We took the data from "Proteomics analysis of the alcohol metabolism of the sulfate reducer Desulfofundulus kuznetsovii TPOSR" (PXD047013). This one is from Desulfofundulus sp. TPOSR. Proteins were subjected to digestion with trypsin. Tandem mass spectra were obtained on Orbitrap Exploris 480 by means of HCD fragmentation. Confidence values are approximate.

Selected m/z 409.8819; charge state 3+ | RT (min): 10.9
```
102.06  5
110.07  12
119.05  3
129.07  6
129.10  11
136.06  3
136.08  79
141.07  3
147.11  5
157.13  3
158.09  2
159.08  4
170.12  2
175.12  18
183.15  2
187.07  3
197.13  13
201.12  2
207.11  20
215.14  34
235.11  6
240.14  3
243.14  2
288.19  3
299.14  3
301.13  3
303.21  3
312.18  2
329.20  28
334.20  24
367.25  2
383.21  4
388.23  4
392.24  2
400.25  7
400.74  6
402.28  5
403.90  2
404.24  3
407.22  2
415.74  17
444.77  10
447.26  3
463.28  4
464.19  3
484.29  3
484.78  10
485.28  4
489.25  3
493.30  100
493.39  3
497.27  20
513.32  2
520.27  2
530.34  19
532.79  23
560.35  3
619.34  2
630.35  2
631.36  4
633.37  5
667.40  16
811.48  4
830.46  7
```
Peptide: YAYYHQVKR
Estimated probability: 0.99
PTMs: none
Elemental formula: C58H82N16O14
Mass error: +3.4 ppm
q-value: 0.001
Measured neutral mass: 1226.624 Da
Specificity: one end was not made by the enzyme
Stretches of unproven order: none
Peak identities:
110.07,immonium H
136.08,immonium Y
158.09,y1-NH3
175.12,y1
207.11,a2
235.11,b2
301.13,internal YH
303.21,y2
334.20,y5++
402.28,y3
407.22,y6-NH3++
415.74,y6++
464.19,internal YYH
497.27,y7++
530.34,y4
532.79,y8++
667.40,y5
830.46,y6